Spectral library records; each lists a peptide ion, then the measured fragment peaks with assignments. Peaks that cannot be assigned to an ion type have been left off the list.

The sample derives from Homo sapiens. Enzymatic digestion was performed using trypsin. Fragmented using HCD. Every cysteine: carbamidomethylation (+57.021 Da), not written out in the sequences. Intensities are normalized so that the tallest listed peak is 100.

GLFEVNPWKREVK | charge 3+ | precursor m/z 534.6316
102.0555|11(Imm-E) 120.0810|100(Imm-F) 129.1025|56(y1-H2O) 130.0863|31(y1-NH3) 143.1180|81(a2)
147.1128|36(y1) 159.0914|4(Imm-W) 171.1132|18(b2) 249.1232|20(FE-CO internal) 277.1178|23(FE internal)
376.1855|8(FEV internal) 471.7780|10(y7++) 528.7980|10(y8++) 578.3372|25(y9++) 633.8524|8(y10-H2O++)
634.3460|11(y10-NH3++) 642.8577|21(y10++) 659.4208|4(y5) 707.3867|7(y11-H2O++) 707.8781|4(y11-NH3++)
716.3915|54(y11++) 942.5532|23(y7) 1056.5933|8(y8)
Certainty: 99%